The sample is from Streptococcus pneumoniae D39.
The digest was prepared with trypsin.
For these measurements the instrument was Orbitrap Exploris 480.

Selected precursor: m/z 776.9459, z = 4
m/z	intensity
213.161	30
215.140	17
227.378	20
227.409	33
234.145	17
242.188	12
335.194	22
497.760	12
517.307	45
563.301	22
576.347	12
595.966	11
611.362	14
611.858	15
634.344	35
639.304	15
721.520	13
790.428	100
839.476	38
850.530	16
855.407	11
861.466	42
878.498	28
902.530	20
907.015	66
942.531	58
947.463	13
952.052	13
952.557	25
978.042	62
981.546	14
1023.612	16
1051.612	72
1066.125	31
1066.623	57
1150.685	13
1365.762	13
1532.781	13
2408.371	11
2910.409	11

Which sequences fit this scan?
VLLKPAVEGSGVAAGGAVRAVVELAGVADITSK
Certainty: 0.99

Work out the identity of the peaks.
213.161: b2+; 215.140: int(IT); 234.145: y2+; 242.188: int(LK); 335.194: y3+; 517.307: b11-H2O++; 563.301: y5+; 611.362: b13++; 611.858: b13++ 13C; 634.344: y6+; 790.428: y8+; 850.530: b8+; 861.466: y9+; 878.498: y18++; 902.530: b20++; 907.015: y19++; 942.531: y20++; 952.052: b21++; 952.557: b21++ 13C; 978.042: y21++; 1023.612: a11+; 1051.612: b11+; 1066.125: b23++; 1066.623: b23++ 13C; 1150.685: b12+

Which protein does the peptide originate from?
Small ribosomal subunit protein uS5 (rpsE, Q04ML9), residues 93 to 125.